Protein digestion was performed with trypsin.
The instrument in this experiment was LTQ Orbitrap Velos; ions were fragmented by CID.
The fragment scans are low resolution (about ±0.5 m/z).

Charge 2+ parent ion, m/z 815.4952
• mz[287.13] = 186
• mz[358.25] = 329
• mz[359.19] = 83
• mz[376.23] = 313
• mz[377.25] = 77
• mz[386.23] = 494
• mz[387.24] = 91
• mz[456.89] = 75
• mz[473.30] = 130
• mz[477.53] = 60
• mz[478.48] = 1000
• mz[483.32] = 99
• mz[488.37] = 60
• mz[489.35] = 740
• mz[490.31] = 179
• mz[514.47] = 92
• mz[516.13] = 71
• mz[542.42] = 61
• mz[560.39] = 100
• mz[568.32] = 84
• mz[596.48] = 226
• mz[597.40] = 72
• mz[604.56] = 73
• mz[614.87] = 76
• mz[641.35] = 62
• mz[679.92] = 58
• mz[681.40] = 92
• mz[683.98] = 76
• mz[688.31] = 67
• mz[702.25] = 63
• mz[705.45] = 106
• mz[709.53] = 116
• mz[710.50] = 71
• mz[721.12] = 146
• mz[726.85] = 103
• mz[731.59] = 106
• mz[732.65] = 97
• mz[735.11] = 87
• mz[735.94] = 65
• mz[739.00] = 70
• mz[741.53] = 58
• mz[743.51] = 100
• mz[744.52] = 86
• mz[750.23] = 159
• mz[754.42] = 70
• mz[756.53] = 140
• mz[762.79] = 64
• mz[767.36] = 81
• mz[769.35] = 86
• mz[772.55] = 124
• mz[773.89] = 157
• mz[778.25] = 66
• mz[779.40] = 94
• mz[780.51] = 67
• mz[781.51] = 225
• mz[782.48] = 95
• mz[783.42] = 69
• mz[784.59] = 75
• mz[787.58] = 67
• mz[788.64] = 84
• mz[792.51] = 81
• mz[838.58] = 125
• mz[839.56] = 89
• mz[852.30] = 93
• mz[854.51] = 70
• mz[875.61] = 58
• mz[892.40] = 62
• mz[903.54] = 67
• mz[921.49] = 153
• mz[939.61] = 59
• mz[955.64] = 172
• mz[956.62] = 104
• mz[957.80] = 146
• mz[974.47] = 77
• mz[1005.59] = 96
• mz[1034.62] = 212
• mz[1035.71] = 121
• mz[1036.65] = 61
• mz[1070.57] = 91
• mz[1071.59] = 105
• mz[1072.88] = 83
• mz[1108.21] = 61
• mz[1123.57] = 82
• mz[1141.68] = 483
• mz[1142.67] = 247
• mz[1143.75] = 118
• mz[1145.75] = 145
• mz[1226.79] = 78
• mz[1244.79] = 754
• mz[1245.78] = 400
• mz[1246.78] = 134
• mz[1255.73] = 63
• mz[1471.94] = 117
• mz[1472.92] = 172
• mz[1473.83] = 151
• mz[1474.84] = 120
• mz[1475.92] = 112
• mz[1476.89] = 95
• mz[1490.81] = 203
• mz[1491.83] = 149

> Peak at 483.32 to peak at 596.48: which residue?
A gap of 113.16 fits leucine or isoleucine (L/I), residue mass 113.08.

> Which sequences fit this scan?
[+229.1629]-GVPILESTDIK[+229.1629] (prob. 0.99)

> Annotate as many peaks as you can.
287.13 b1+, 358.25 a2+, 376.23 y1+, 377.25 y1+ M+1, 386.23 b2+, 387.24 b2+ M+1, 483.32 b3+, 489.35 y2+, 490.31 y2+ M+1, 568.32 a4+, 596.48 b4+, 597.40 b4+ M+1, 604.56 y3+, 688.31 y4-NH3+, 705.45 y4+, 709.53 b5+, 792.51 y5+, 838.58 b6+, 903.54 y6-H2O+, 921.49 y6+, 1034.62 y7+, 1035.71 y7+ M+1, 1123.57 b9-H2O+, 1141.68 b9+, 1142.67 b9+ M+1, 1244.79 y9+, 1245.78 y9+ M+1

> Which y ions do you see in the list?
y1, y2, y3, y4, y5, y6, y7 and y9.